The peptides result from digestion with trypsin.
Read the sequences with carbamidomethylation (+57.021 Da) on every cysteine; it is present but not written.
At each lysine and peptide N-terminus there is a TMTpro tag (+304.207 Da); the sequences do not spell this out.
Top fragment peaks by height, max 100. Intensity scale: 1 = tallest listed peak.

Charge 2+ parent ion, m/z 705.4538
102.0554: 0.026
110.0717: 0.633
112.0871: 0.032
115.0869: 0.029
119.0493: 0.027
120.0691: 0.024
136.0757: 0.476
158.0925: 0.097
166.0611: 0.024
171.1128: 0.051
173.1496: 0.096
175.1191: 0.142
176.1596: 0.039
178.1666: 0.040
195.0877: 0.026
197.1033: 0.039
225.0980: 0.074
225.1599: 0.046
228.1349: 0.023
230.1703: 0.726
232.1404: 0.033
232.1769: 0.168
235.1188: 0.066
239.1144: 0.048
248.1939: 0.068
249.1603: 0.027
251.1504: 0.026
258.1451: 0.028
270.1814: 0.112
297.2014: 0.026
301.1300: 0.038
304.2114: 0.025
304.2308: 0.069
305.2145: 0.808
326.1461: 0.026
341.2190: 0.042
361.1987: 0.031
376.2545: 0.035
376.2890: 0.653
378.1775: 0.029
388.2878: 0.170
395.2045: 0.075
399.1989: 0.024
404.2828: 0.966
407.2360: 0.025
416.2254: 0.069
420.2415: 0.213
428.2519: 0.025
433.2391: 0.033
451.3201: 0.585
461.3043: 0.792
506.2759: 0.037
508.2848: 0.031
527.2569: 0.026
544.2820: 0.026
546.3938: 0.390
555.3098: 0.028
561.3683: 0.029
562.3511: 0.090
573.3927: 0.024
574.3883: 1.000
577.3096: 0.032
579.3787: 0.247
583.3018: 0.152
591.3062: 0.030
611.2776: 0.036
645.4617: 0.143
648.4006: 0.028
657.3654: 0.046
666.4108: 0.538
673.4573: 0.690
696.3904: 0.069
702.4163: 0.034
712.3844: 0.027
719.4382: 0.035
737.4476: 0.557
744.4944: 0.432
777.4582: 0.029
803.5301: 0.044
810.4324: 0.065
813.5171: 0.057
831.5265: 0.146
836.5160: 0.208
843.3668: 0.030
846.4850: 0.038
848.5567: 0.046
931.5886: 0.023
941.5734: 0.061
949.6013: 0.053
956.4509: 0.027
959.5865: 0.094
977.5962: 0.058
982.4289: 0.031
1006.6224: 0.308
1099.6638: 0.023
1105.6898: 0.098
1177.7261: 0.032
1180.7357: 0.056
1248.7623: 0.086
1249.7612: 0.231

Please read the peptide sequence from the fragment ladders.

The precursor is at m/z 705.4538, its charge is 2+, and its neutral mass is 1408.893 Da.

y series (read from the C-terminus; start 19.018, water plus a proton):
y1 451.3201: +432.3023 = K(+304.21)
y2 579.3787: +128.0586 = Q
y3 666.4108: +87.0321 = S
y4 737.4476: +71.0368 = A
y5 836.5160: +99.0684 = V
y6 949.6013: +113.0853 = L/I
y7 1006.6224: +57.0211 = G
From the end of the y ladder to the whole peptide (MH+): 403.28 = V with the terminal +304.21

Take a proton (1.007) as the start and read the b series from the N-terminus:
b1 404.2828: +403.2755 = V with the terminal +304.21
b2 461.3043: +57.0215 = G
b3 574.3883: +113.0840 = L/I
b4 673.4573: +99.0690 = V
b5 744.4944: +71.0371 = A
b6 831.5265: +87.0321 = S
b7 959.5865: +128.0600 = Q
The gap from the last b ion to the whole peptide (MH+, less water) is 432.30, which corresponds to K(+304.21)

Calculated mass 1408.890 Da; matched peptide VGLVASQK. Note that the steps do not separate L from I.

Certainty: very strong
Fragment annotation:
* 171.1128 = int. GL
* 258.1451 = int. VAS
* 270.1814 = int. GLV
* 305.2145 = tag ion
* 341.2190 = int. GLVA
* 376.2890 = a1+
* 404.2828 = b1+
* 451.3201 = y1+
* 461.3043 = b2+
* 546.3938 = a3+
* 561.3683 = y2-H2O+
* 562.3511 = y2-NH3+
* 574.3883 = b3+
* 579.3787 = y2+
* 645.4617 = a4+
* 648.4006 = y3-H2O+
* 666.4108 = y3+
* 673.4573 = b4+
* 719.4382 = y4-H2O+
* 737.4476 = y4+
* 744.4944 = b5+
* 803.5301 = a6+
* 813.5171 = b6-H2O+
* 831.5265 = b6+
* 836.5160 = y5+
* 931.5886 = y6-H2O+
* 941.5734 = b7-H2O+
* 949.6013 = y6+
* 959.5865 = b7+
* 1006.6224 = y7+